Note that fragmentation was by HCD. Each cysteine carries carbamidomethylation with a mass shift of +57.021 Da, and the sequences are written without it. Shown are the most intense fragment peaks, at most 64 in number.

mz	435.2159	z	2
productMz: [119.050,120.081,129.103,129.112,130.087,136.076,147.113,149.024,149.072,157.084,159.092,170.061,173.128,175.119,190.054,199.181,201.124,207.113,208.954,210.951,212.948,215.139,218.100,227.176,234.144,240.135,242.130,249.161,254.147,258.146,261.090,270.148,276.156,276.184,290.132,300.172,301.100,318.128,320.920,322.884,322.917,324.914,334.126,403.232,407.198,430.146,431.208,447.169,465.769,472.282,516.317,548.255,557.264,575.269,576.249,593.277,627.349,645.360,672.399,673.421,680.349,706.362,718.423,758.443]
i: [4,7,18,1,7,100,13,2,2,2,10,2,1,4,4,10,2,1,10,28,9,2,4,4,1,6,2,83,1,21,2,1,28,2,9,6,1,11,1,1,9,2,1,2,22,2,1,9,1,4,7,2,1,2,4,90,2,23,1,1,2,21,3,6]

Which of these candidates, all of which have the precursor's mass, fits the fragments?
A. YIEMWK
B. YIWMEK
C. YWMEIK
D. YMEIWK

B, namely YIWMEK.

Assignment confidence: almost certain, 99%
Peak identities: 129.10 is y1-H2O, 130.09 is y1-NH3, 136.08 is Y immonium, 147.11 is y1, 159.09 is W immonium, 249.16 is a2, 258.15 is y2-H2O, 261.09 is int. ME, 276.16 is y2, 290.13 is int. WM-CO, 300.17 is int. IW, 318.13 is int. WM, 407.20 is y3, 447.17 is int. WME, 575.27 is y4-H2O, 576.25 is y4-NH3, 593.28 is y4, 706.36 is y5